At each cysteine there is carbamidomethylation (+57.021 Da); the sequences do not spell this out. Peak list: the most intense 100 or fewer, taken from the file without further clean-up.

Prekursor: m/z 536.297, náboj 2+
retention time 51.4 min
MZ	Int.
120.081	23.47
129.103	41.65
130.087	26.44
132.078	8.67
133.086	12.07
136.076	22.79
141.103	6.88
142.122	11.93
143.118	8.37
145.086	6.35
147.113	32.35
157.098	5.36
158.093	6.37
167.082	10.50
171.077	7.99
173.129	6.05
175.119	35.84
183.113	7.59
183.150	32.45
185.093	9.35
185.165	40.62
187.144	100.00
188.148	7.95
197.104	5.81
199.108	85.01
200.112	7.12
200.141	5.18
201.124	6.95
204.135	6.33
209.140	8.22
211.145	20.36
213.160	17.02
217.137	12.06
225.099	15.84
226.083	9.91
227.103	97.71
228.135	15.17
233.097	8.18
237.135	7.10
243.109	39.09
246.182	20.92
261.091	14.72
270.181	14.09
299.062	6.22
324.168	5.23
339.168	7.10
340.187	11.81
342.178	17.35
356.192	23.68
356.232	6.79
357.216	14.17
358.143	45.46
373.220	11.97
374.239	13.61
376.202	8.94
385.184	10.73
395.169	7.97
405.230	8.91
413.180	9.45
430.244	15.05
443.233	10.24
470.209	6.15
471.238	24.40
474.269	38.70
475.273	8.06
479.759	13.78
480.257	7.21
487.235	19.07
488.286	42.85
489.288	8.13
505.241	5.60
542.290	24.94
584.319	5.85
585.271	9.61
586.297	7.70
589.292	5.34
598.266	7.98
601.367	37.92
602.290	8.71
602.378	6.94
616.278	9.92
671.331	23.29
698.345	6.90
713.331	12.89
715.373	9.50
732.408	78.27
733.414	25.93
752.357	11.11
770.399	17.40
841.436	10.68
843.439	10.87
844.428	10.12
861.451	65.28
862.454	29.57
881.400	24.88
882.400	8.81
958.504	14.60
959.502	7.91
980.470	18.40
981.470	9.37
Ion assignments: y1 +K 147.113, y2 +V 246.182, y3 +Q 374.239, y4 +N 488.286, y5 +I 601.367, y6 +M 732.408, y7 +E 861.451, y8 +P 958.504, y8++ 479.759, b2 +LP 211.145, b3 +E 340.187, y1-H2O 129.103, y1-NH3 130.087, y3-H2O 356.232, y3-NH3 357.216, y7-H2O 843.439, y7-NH3 844.428, y8-NH3++ 471.238, a2 183.150, int(NQV) 342.178, int(INQ) 356.192, int(PEM) 358.143, int(MINQ) 487.235, int(PEMIN) 585.271, int(PEMINQ) 713.331, y8++ isotope 480.257, y4 isotope 489.288, y6 isotope 733.414, y7 isotope 862.454, y8 isotope 959.502
ID: LPEMINQVK
Estimated confidence: 99%
Mods: none | Chemical formula: C47H82N12O14S | Observed mass: 1070.579 Da | Order not fixed by the main ion series: none
Likely interfering peptide: VIGVGGGGGNAVEHMVR (3+), giving y1 175.119, b2 213.160, b3 270.181, y3 405.230, y4 542.290, y5 671.331, y6 770.399, y7 841.436

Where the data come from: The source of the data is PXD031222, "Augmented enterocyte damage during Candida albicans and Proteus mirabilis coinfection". Organisms in this study: Candida albicans and Proteus mirabilis HI4320. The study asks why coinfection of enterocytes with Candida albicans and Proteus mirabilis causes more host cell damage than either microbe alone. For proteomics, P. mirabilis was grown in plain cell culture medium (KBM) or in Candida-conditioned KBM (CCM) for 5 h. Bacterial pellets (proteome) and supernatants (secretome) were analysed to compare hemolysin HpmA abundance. Conditions of this sample: strain: HI4320; medium: KBM cell culture medium; treatment: none (unconditioned medium); time: 5 h. The protein sample was treated with trypsin for digestion. Spectra from Q Exactive HF.